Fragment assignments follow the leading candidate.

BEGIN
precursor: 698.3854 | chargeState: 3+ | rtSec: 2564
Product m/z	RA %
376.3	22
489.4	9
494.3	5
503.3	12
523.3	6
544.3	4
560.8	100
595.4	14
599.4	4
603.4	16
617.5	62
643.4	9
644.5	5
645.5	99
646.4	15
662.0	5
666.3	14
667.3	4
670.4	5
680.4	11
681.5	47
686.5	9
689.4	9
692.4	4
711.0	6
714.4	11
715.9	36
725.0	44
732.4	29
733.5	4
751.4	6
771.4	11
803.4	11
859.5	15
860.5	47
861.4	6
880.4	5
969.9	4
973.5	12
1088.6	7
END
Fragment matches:
376.3 y1
732.4 y5
803.4 y6
860.5 y7
973.5 y8
1088.6 y9
662.0 y11²⁺
544.3 b4
643.4 b5
714.4 b6
771.4 b7
503.3 b9²⁺
560.8 b10²⁺
617.5 b11²⁺
681.5 b13²⁺
725.0 b14²⁺
859.5 b17²⁺
494.3 b9-H2O²⁺
715.9 b14-H2O²⁺
686.5 a6
645.5 y4 or b12²⁺
692.4 parent-H2O³⁺
733.5 y5 13C
861.4 y7 13C
Candidates, best first:
* (tmt)-GVSAVAGPHDIGASPGDK(tmt), 99%
Elemental formula: C85[13C]8H151N23[15N]2O29; Calculated mass: 2092.1319 Da; Precursor mass error: +1.2 ppm; Backbone bonds with an ion: 11 of 17; Taxon: Homo sapiens; Order not shown by the fragments: G1-A4, P8-H9, P15-D17

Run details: Sampled organism(s): Homo sapiens. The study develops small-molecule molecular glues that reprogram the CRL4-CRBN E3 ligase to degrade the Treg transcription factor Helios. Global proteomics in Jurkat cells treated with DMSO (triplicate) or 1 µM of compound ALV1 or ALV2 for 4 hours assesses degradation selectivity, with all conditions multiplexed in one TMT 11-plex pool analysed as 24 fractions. The sample: run type: fraction series; strain: Jurkat; material: cells; health: T-cell acute lymphoblastic leukemia cell line; time: 4 hours; tmt channels: vehicle (DMSO) x3, ALV1 1 µM, ALV2 1 µM; fraction: 4. Proteolysis: trypsin. MS2 spectra: CID, acquired on Orbitrap Fusion Lumos. The fragment scans are low resolution (about ±0.5 m/z).